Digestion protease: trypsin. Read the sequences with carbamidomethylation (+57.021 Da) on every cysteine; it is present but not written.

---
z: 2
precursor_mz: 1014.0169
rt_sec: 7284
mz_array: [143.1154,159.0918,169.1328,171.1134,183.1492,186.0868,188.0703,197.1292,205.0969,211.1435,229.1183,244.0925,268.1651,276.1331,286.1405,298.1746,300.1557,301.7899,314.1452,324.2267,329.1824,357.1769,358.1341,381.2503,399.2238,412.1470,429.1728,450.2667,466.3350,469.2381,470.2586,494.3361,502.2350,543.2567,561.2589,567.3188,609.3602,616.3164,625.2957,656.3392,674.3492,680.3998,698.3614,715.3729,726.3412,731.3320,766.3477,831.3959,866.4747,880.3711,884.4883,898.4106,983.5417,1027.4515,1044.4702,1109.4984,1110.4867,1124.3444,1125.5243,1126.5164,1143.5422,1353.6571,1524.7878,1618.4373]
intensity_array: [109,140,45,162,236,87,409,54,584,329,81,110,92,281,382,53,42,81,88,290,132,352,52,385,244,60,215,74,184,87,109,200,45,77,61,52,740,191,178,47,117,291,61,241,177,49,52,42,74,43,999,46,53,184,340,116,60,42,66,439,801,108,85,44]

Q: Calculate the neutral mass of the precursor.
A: 2026.019 Da, found by subtracting 1.00728 from the m/z and multiplying the difference by 2.

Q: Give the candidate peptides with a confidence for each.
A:
1. ANQDPVTGNFVPLLGIDAW (confidence 99%)

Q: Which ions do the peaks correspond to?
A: 205.10 y1+; 276.13 y2+; 561.26 y5+; 674.35 y6+; 884.49 y8+; 983.54 y9+; 186.09 b2+; 314.15 b3+; 429.17 b4+; 625.30 b6+; 726.34 b7+; 1044.47 b10+; 1143.54 b11+; 543.26 y5-H2O+; 656.34 y6-H2O+; 866.47 y8-H2O+; 412.15 b4-NH3+; 880.37 b9-NH3+; 1027.45 b10-NH3+; 1125.52 b11-H2O+; 1126.52 b11-NH3+; 169.13 int PV-CO; 171.11 int LG; 183.15 int PL-CO; 197.13 int PV; 211.14 int PL; 229.12 int ID; 244.09 int QD; 286.14 int GID; 298.17 int PVT; 300.16 int IDA; 324.23 int PLL; 357.18 int GIDA; 358.13 int NQD; 381.25 int PLLG; 399.22 int LGID; 469.24 int PVTGN; 494.34 int PLLGI; 609.36 int PLLGID; 159.09 immonium W

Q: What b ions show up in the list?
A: b2, b3, b4, b6, b7, b10 and b11.